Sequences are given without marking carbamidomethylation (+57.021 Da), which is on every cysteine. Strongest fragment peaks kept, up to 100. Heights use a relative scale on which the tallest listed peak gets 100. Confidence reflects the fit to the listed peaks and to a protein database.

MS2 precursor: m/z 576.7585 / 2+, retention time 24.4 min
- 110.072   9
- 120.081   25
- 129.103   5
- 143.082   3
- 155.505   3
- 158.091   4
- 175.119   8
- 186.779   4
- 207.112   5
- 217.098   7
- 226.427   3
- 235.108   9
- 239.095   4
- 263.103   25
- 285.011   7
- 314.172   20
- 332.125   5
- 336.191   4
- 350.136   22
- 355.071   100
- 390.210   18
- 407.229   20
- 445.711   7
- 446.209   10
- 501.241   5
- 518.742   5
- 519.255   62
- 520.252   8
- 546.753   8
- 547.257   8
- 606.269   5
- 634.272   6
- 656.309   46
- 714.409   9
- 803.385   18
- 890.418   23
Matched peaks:
| m/z | ion |
|---|---|
| 519.255 | y4 |
| 656.309 | y5 |
| 263.103 | b2 |
| 120.081 | Imm-F |
| 890.418 | y7 |
| 350.136 | b3 |
| 390.210 | y3 |
| 803.385 | y6 |
| 110.072 | Imm-H |
| 235.108 | a2 |
| 175.119 | y1 |
| 445.711 | y7++ |
| 634.272 | b5 |
| 332.125 | b3-H2O |
| 606.269 | a5 |
| 501.241 | y4-H2O |
| 158.091 | y1-NH3 |
Suggested sequence: FDSFHENTR (almost certain, 99%)
Modifications: none; Chemical formula: C50H69N15O17; Calculated mass: 1151.4996 Da; Species: Homo sapiens

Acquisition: Material from Homo sapiens was analysed. For digestion, trypsin was used. The peptide ions were fragmented by HCD.